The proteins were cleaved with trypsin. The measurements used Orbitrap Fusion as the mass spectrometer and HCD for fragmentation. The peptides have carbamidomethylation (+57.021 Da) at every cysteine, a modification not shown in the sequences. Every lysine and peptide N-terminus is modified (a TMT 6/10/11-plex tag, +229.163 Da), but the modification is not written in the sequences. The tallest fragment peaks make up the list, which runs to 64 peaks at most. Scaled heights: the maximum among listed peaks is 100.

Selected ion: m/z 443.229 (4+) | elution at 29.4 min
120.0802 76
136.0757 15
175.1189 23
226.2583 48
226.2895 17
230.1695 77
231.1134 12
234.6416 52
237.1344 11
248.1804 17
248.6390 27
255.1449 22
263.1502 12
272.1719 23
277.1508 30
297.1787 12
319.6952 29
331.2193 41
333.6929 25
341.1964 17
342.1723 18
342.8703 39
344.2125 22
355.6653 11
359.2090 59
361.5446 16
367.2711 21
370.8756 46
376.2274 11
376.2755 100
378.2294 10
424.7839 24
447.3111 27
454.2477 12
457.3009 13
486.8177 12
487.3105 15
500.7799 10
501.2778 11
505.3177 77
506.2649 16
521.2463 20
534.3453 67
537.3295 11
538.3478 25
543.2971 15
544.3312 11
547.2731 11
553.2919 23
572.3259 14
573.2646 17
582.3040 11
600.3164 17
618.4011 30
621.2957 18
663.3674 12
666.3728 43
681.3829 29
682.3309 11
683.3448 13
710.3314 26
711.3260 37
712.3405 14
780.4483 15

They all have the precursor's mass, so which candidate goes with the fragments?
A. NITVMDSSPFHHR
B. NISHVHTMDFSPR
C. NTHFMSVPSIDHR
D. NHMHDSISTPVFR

B, NISHVHTMDFSPR.

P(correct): 99%
Assignments:
ion	m/z
y1	175.12
y2	272.17
y3	359.21
y4	506.26
y5	621.30
b1	344.21
b2	457.30
b3	544.33
b4	681.38
b4²⁺	341.20
b5	780.45
y2-NH3	255.14
y3-NH3	342.17
b4-H2O	663.37
b7-H2O²⁺	500.78
b7-NH3²⁺	501.28
Imm-F	120.08
cleaved tag	230.17